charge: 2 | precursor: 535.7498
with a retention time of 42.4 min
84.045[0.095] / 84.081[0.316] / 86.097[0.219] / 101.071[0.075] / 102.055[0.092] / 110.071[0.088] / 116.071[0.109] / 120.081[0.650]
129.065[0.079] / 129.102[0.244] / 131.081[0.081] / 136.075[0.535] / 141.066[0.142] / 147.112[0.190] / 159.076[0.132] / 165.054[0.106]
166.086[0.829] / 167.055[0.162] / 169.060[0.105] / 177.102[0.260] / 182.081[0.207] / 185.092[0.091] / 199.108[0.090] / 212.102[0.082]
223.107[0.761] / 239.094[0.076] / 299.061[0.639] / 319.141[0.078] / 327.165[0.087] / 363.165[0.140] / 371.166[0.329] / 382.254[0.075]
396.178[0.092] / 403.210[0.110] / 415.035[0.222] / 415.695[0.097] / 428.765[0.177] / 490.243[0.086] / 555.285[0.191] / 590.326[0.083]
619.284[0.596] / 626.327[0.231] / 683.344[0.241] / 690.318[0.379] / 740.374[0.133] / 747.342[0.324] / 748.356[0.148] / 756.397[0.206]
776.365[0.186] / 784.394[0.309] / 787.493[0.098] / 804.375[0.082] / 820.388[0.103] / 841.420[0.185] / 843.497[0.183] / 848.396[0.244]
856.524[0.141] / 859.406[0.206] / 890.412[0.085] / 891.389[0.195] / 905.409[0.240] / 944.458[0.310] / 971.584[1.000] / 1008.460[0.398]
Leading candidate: RM(+15.99)VSEAGTGF (prob. 99%)
PTMs: oxidation on M2 | Formula: C44H71N13O16S | Monoisotopic mass: 1069.4862 Da | Mass error: -1.1 ppm | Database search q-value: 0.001 | Taxon: Homo sapiens | Precursor neutral mass: 1069.485 Da | Order not fixed by the main ion series: R1-V3
Annotated peaks: 166.086 y1, 223.107 y2, 120.081 imm F, 619.284 b5, 690.318 b6, 747.342 b7, 784.394 b8-CH4SO, 848.396 b8, 683.344 b7-CH4SO, 905.409 b9, 626.327 b6-CH4SO, 555.285 b5-CH4SO, 363.165 y4-H2O, 403.210 b3, 415.695 b8-H2O²⁺, 84.045 imm E-H2O, 102.055 imm E, 490.243 b4

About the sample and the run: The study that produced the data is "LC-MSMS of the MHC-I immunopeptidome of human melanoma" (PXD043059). The sample analysed here came from Homo sapiens. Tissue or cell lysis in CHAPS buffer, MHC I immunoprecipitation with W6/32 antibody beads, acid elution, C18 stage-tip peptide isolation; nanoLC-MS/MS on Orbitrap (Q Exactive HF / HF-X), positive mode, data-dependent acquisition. Experimental condition: extract: MHC class I immunoprecipitated peptides. Protease treatment was omitted before the peptides were measured.